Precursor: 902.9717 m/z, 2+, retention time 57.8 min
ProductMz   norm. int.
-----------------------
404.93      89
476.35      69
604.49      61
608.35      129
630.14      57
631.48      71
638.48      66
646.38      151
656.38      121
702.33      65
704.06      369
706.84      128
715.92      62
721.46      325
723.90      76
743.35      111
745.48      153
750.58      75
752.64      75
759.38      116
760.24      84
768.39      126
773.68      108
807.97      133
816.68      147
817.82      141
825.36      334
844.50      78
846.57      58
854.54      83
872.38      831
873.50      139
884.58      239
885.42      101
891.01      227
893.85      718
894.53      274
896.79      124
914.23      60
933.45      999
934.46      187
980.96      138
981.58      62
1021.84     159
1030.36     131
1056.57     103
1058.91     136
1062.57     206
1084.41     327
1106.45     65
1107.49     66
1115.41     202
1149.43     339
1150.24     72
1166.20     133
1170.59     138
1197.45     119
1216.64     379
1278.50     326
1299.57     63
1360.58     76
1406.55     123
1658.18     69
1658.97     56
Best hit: IGLDKESEPDIYNAIK (prob. 99%)
Formula: C80H129N19O28 | Mass error: +1.9 ppm | Matched intensity: 53% | Bonds covered: 9 of 15 | Observed mass: 1803.929 Da | Termini: one end was not made by the enzyme | Order taken from the database: G2-D4, P9-D10, N13-K16
Assigned peaks:
- 608.35: y5
- 721.46: y6 +I
- 933.45: y8 +PD
- 1062.57: y9 +E
- 1149.43: y10 +S
- 1278.50: y11 +E
- 1406.55: y12 +K
- 704.06: y12 2+
- 846.57: y15 2+ +GLD
- 656.38: b6
- 743.35: b7 +S
- 872.38: b8 +E
- 1084.41: b10 +PD
- 1197.45: b11 +I
- 1360.58: b12 +Y
- 638.48: b6-H2O
- 844.50: a8
- 1056.57: a10
- 893.85: precursor-H2O 2+
- 873.50: b8 M+1
- 934.46: y8 M+1
- 1150.24: y10 M+1

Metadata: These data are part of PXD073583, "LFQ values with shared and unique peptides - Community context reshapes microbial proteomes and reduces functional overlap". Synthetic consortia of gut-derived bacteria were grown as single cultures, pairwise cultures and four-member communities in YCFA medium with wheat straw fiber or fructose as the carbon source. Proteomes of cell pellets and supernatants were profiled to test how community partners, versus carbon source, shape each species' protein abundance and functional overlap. Cell pellets sonicated, proteins separated by SDS-PAGE with in-gel digestion, or S-Trap plus basic pH reversed-phase fractionation for pairwise pellets; supernatants enriched with StrataClean beads then gel. C18 nanoLC, CID data-dependent MS/MS on LTQ Orbitrap, Velos Pro or Elite. The sample: medium: YCFA medium. Digested with trypsin. The peptide ions were fragmented by CID. Expect fragment mass errors of up to 0.5 m/z.